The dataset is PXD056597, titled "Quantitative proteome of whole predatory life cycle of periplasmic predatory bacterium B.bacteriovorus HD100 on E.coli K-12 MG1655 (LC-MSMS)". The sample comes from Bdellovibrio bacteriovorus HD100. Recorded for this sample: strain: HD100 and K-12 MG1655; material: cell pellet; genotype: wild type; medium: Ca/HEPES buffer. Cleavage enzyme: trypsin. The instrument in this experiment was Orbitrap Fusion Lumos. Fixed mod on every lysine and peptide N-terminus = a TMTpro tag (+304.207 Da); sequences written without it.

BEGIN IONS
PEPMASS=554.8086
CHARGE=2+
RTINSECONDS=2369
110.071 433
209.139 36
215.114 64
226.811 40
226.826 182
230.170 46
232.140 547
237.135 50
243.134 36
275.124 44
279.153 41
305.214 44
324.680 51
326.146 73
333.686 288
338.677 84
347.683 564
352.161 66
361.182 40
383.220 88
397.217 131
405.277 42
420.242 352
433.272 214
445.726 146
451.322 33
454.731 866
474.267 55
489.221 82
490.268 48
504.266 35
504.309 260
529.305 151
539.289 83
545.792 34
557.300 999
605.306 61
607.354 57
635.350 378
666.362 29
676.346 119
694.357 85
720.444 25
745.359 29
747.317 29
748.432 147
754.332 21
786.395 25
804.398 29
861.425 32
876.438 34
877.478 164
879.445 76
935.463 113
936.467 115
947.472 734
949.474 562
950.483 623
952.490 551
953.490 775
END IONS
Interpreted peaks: 232.140 is y2 +GR, 361.182 is y3 +E, 474.267 is y4 +I, 605.306 is y5 +M, 676.346 is y6 +A, 338.677 is y6++, 433.272 is b1 +Q, 504.309 is b2 +A, 635.350 is b3 +M, 748.432 is b4 +I, 877.478 is b5 +E, 215.114 is y2-NH3, 405.277 is a1, 607.354 is a3, 720.444 is a4, 305.214 is cleaved tag
Rank 1: QAMIEGR, 99%
Mods: only the fixed ones; Calculated mass: 1107.6031 Da; Mass error: -0.4 ppm; From protein: Transcription elongation factor GreA (greA, Q6ML22); Species: Bdellovibrio bacteriovorus